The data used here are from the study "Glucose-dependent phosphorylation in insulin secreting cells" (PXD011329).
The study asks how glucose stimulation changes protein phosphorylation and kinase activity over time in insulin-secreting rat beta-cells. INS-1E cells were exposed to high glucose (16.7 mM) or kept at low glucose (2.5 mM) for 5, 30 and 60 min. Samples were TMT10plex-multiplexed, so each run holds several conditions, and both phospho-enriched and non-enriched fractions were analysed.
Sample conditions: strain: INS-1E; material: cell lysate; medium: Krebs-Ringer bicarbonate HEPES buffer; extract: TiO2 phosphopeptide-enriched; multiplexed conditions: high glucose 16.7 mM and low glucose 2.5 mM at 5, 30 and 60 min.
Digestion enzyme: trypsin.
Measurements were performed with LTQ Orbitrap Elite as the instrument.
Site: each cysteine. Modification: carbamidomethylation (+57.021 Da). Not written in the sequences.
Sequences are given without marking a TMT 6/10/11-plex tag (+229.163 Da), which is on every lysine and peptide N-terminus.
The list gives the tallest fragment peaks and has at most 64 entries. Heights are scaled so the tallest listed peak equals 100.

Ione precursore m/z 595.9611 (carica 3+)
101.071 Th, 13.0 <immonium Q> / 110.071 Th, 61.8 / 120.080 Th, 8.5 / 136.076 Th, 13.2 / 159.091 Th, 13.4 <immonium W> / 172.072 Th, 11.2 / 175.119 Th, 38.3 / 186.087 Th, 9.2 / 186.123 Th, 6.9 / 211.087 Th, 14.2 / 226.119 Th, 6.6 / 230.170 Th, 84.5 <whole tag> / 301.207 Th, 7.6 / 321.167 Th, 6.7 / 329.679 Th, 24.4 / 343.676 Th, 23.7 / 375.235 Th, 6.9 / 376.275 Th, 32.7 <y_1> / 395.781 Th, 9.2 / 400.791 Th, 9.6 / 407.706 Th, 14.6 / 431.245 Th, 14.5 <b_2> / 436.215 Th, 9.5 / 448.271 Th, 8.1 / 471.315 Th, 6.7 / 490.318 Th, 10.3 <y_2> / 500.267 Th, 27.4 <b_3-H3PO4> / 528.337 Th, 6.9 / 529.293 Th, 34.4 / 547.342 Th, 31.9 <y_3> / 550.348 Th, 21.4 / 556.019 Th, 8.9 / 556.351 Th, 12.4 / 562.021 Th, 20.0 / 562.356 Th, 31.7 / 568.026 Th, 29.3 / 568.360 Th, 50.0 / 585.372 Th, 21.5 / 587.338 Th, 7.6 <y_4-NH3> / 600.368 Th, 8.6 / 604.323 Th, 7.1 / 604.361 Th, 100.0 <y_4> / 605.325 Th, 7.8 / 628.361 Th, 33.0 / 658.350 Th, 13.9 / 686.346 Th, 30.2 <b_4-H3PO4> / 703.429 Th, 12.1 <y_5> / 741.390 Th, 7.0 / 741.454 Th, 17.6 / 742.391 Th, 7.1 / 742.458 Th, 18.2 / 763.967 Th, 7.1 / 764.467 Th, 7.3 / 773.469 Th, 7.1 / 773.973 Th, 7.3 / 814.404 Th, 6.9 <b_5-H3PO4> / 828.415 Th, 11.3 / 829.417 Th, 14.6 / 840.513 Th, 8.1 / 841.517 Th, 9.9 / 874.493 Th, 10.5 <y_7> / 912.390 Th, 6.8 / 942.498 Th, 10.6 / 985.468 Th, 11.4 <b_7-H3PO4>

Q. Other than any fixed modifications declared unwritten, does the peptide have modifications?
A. Yes, the peptide has phosphorylation on S3.

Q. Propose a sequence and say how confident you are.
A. {"SNS[+79.9663]WQGNVGGNK": "good, 95%"}